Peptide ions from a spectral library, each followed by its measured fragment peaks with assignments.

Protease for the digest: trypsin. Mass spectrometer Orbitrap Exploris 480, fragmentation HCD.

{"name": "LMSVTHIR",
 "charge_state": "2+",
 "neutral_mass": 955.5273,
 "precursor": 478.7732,
 "peakList": [[843.456, 23, "y7"], [826.437, 2], [825.452, 2, "y7-H2O"], [755.443, 2], [712.414, 100, "y6"], [695.389, 5, "y6-NH3"], [694.406, 3, "y6-H2O"], [625.382, 13, "y5"], [555.364, 2], [538.300, 1], [526.312, 25, "y4"], [509.289, 1, "y4-NH3"], [469.768, 2, "prec-H2O++"], [425.270, 5], [422.231, 9, "y7++"], [413.227, 3, "b4-H2O"], [356.710, 10, "y6++"], [347.706, 5, "y6-H2O++"], [332.165, 4, "b3"], [314.155, 5, "b3-H2O"], [313.195, 1, "y5++"], [300.139, 1], [288.205, 3, "y2"], [263.659, 3, "y4++"], [245.133, 11, "b2"], [228.107, 1], [219.081, 2, "internal MS"], [217.138, 41, "a2"], [191.085, 1, "internal MS-CO"], [187.109, 1, "internal SV"], [175.120, 6, "y1"], [169.135, 41], [159.114, 4, "internal SV-CO"], [124.113, 1], [104.054, 4, "imm. M"]]}
Reliability: 99%

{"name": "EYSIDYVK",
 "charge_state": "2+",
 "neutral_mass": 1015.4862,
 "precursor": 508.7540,
 "peakList": [[887.455, 7, "y7"], [829.342, 7], [775.407, 8], [757.401, 4], [756.468, 6], [724.392, 100, "y6"], [706.382, 3, "y6-H2O"], [692.358, 4], [674.363, 8], [657.397, 9], [649.370, 12], [637.359, 30, "y5"], [590.250, 5, "b5-H2O"], [578.285, 3], [572.236, 5], [560.281, 3], [550.291, 4], [542.370, 13], [536.285, 13], [524.274, 98, "y4"], [524.172, 3], [491.247, 4], [488.270, 4], [479.216, 14, "internal YSID"], [457.211, 4], [451.224, 9], [447.223, 5], [429.216, 21], [423.201, 7], [417.225, 4], [409.247, 24, "y3"], [392.181, 7, "internal IDY"], [362.136, 13, "b3-H2O"], [344.126, 3], [324.133, 3], [316.153, 23, "internal SID"], [303.180, 4], [293.116, 4, "b2"], [279.099, 15, "internal DY"], [275.104, 14, "b2-H2O"], [265.120, 62, "a2"], [262.120, 5], [251.103, 8, "internal YS"], [247.142, 3], [247.109, 79], [246.183, 24, "y2"], [235.146, 3], [220.098, 4], [202.088, 5], [201.124, 10, "internal SI"], [187.073, 4], [175.119, 8], [173.129, 33, "internal SI-CO"], [159.077, 12], [155.119, 6], [147.114, 37, "y1"], [143.119, 4], [136.076, 54, "imm. Y"], [130.087, 13, "y1-NH3"], [129.103, 19, "y1-H2O"], [120.081, 20], [110.072, 6], [107.050, 4], [102.056, 10, "a1"]]}
Reliability: 99%